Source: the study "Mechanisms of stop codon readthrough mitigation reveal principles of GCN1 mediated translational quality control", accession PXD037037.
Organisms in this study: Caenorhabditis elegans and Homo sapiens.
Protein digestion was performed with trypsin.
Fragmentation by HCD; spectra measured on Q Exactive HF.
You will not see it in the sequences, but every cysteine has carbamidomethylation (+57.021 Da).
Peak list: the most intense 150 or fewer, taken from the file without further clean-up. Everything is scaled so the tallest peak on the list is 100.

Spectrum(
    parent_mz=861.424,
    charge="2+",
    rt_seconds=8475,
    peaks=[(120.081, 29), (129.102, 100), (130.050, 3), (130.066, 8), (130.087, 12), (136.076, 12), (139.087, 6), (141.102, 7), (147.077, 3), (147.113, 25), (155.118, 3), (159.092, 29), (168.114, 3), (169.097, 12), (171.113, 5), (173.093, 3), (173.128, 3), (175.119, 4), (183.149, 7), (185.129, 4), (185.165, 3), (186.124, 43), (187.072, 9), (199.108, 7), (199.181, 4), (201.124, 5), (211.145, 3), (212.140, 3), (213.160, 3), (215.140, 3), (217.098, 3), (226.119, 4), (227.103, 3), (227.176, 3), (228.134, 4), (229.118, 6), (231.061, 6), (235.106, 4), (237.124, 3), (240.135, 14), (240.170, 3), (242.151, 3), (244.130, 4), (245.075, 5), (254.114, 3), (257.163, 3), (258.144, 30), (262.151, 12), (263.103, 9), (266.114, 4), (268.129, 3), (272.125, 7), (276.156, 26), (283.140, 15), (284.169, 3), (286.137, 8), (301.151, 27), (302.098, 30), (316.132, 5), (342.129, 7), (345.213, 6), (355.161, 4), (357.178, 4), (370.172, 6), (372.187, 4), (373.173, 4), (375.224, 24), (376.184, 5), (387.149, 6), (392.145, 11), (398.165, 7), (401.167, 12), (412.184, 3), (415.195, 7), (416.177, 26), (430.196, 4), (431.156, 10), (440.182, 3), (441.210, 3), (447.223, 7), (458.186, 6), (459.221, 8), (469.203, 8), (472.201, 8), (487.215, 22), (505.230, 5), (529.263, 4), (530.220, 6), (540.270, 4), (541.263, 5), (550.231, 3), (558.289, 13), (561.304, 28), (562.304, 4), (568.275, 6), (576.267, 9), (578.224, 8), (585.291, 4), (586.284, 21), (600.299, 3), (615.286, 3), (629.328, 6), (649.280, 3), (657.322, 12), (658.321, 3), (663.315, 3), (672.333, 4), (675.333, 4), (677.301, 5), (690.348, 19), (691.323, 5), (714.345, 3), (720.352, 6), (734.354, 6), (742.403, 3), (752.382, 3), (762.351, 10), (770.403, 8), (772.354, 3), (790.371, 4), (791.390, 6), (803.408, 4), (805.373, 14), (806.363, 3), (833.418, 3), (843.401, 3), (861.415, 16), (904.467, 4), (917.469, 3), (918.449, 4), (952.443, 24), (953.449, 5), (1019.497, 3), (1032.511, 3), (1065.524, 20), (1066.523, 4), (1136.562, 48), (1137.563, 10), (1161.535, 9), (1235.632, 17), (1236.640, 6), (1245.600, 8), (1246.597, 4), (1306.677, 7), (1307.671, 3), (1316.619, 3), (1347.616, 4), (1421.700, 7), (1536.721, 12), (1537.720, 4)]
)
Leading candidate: GKDDAVALFDEWVEK
How sure: 99%
Runners-up: none close
PTMs: none
Monoisotopic mass: 1720.8308 Da
Intensity explained: 71%
Cleavages seen: 13 of 14
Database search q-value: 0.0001
Precursor neutral mass: 1720.833 Da
Residues whose order the peaks leave open: G1-K2
Peaks accounted for: 120.081 is immonium F, 129.102 is y(1)-H2O, 130.087 is y(1)-NH3, 147.113 is y(1), 159.092 is immonium W, 168.114 is b(2)-H2O, 169.097 is b(2)-NH3, 171.113 is int. AV, 185.129 is int. AL, 186.124 is b(2), 187.072 is int. DA, 201.124 is int. VE-CO, 229.118 is int. VE, 231.061 is int. DD, 235.106 is int. FD-CO, 242.151 is int. AVA, 244.130 is int. KD, 245.075 is int. DE, 258.144 is y(2)-H2O, 263.103 is int. FD, 276.156 is y(2), 283.140 is b(3)-H2O, 301.151 is b(3), 302.098 is int. DDA, 316.132 is int. EW, 357.178 is int. DAVA, 375.224 is y(3), 376.184 is int. LFD, 392.145 is int. FDE, 398.165 is b(4)-H2O, 401.167 is int. DDAV, 415.195 is int. EWV, 416.177 is b(4), 430.196 is int. KDDA, 431.156 is int. DEW, 447.223 is int. ALFD, 459.221 is a(5), 469.203 is b(5)-H2O, 487.215 is b(5), 505.230 is int. LFDE, 558.289 is a(6), 561.304 is y(4), 562.304 is y(4) M+1, 568.275 is b(6)-H2O, 578.224 is int. FDEW, 586.284 is b(6), 629.328 is a(7), 657.322 is b(7), 658.321 is b(7) M+1, 672.333 is y(5)-H2O, 690.348 is y(5), 770.403 is b(8), 805.373 is y(6), 917.469 is b(9), 952.443 is y(7), 953.449 is y(7) M+1, 1065.524 is y(8), 1066.523 is y(8) M+1, 1136.562 is y(9), 1137.563 is y(9) M+1, 1161.535 is b(11), 1235.632 is y(10), 1236.640 is y(10) M+1, 1306.677 is y(11), 1307.671 is y(11) M+1, 1347.616 is b(12), 1421.700 is y(12), 1536.721 is y(13), 1537.720 is y(13) M+1